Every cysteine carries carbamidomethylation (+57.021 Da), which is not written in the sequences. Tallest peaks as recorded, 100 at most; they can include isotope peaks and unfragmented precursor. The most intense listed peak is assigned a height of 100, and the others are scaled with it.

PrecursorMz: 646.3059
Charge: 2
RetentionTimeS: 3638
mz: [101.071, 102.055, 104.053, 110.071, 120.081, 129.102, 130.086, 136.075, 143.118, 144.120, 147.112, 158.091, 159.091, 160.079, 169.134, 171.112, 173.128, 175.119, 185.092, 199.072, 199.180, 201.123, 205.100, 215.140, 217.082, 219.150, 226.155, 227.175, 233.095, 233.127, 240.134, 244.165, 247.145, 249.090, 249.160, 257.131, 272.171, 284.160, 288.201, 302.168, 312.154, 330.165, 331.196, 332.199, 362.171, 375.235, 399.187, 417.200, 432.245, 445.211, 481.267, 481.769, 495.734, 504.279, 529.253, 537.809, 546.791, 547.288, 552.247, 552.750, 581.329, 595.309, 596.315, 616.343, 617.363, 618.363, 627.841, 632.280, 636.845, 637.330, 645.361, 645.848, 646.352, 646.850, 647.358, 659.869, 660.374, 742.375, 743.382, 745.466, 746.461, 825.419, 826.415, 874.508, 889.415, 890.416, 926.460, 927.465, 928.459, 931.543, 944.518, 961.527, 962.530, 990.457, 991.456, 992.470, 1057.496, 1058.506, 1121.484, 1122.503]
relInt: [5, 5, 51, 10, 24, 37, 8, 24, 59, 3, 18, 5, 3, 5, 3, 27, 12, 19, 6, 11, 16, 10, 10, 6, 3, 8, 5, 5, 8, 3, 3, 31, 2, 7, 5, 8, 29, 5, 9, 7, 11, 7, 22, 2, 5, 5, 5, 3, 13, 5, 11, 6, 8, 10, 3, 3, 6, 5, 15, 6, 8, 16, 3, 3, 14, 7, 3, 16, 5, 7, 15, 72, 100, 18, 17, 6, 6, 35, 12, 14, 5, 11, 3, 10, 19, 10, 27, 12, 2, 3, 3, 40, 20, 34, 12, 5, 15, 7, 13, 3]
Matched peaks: 147.112 -> y1, 244.165 -> y2, 331.196 -> y3, 432.245 -> y4, 595.309 -> y5, 742.375 -> y6, 889.415 -> y7, 445.211 -> y7^2+, 990.457 -> y8, 495.734 -> y8^2+, 171.112 -> b2, 129.102 -> y1-18, 130.086 -> y1-17, 226.155 -> y2-18, 926.460 -> y8-64, 1057.496 -> y9-64, 552.247 -> y9-18^2+, 143.118 -> a2, 185.092 -> int SP, 205.100 -> int MT-28, 233.095 -> int MT, 249.090 -> int TM[+15.9949], 104.053 -> imm. M, 120.081 -> imm. F, 136.075 -> imm. Y, 144.120 -> a2 isotope, 332.199 -> y3 isotope, 552.750 -> y9-18^2+ isotope, 596.315 -> y5 isotope, 743.382 -> y6 isotope, 890.416 -> y7 isotope, 927.465 -> y8-64 isotope, 991.456 -> y8 isotope, 1058.506 -> y9-64 isotope
Proposed peptides:
- GLMTM[+15.9949]FYTSPK [high]
Chemical formula: C58H90N12O17S2
Calculated monoisotopic mass: 1290.5988 Da
Precursor mass error: -1.2 ppm
Cleavages seen: 9 of 10
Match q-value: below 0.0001
Source protein: CUB domain-containing protein (100123346, A0A7M7G9Y2)
Taxon: Nasonia vitripennis
Observed mass: 1290.597 Da

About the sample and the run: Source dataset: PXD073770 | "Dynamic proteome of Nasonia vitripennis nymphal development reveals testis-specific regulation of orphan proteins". The sample was taken from Nasonia vitripennis. Proteins were proteolysed with trypsin. Source instrument: Q Exactive HF.